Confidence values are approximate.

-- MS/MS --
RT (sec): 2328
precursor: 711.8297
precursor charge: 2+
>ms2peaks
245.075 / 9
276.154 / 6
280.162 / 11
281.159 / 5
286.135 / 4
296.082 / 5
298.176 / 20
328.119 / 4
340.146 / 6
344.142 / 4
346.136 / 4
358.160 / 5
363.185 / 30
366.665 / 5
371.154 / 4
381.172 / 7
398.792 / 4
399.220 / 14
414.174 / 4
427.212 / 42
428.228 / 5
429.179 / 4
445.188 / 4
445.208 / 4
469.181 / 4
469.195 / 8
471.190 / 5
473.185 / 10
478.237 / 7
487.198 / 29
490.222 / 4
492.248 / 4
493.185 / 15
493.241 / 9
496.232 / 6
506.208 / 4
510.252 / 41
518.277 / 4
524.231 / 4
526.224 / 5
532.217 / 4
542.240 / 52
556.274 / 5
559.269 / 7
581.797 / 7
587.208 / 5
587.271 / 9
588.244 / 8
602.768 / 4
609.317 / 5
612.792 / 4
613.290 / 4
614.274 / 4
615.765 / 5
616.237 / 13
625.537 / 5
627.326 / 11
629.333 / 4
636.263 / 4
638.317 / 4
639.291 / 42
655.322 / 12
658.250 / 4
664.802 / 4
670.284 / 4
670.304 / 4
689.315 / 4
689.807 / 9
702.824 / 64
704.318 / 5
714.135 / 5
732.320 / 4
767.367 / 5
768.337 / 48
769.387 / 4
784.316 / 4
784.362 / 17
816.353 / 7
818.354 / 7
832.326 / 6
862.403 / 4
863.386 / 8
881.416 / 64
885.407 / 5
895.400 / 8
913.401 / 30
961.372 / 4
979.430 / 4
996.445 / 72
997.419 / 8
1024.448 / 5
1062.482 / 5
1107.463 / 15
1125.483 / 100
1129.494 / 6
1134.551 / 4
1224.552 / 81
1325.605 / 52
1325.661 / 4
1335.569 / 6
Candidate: PTVEDLEEFSEK, almost certain, 99%
Modifications: none
Calculated monoisotopic mass: 1421.6562 Da
Precursor error: -8.0 ppm
Explained intensity: 74%
Cleavages seen: 10 of 11
Fragment ions: 245.075 [int(ED)]; 276.154 [y2]; 280.162 [b3-H2O]; 298.176 [b3]; 340.146 [int(EDL-H2O)]; 344.142 [int(VED)]; 358.160 [int(EDL)]; 363.185 [y3]; 399.220 [a4]; 427.212 [b4]; 445.188 [int(TVED)]; 487.198 [int(EDLE)]; 490.222 [y8-NH3^2]; 492.248 [y4-H2O]; 493.185 [int(EEFS)]; 510.252 [y4]; 524.231 [b5-H2O]; 542.240 [b5]; 612.792 [y10^2]; 613.290 [y10^2+i]; 627.326 [a6]; 639.291 [y5]; 655.322 [b6]; 702.824 [p-H2O^2]; 768.337 [y6]; 784.362 [b7]; 881.416 [y7]; 885.407 [a8]; 895.400 [b8-H2O]; 913.401 [b8]; 979.430 [y8-NH3]; 996.445 [y8]; 1107.463 [y9-H2O]; 1125.483 [y9]; 1129.494 [b10-H2O]; 1224.552 [y10]; 1325.605 [y11]

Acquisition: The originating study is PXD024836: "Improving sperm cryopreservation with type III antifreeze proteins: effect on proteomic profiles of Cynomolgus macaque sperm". The digest was prepared with trypsin. What were the spectra measured on? timsTOF Pro.